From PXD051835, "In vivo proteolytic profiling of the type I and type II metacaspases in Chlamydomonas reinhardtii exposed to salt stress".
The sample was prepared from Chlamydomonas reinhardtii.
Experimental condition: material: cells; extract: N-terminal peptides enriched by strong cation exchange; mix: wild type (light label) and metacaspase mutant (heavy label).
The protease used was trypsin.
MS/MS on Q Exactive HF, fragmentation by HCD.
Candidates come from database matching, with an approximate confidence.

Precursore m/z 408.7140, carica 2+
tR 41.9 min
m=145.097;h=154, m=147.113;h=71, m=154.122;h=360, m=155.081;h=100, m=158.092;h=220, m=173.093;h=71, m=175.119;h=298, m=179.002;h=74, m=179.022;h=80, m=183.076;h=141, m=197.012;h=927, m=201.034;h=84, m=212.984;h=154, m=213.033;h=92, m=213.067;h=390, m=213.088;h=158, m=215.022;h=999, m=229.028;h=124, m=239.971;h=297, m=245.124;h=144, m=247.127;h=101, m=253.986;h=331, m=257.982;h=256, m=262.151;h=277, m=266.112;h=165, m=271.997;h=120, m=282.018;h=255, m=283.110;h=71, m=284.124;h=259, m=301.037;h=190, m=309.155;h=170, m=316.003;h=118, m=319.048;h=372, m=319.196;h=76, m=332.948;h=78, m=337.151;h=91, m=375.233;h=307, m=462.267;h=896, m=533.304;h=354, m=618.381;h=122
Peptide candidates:
  [Gln->pyro-Glu]-QATASLSR - 99%
Molecular formula: C33H57N11O13
Precursor error: -0.3 ppm
Explained intensity: 34%
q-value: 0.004
Protein: Uncharacterized protein (CHLRE_06g259100v5, A0A2K3DMK6)
Protein positions: 640-647
Order not shown by the fragments: Q1-A2
Annotated peaks: 155.081: a2, 158.092: y1-NH3, 175.119: y1, 183.076: b2, 245.124: y2-NH3, 262.151: y2, 266.112: b3-H2O, 284.124: b3, 337.151: b4-H2O, 375.233: y3, 462.267: y4, 533.304: y5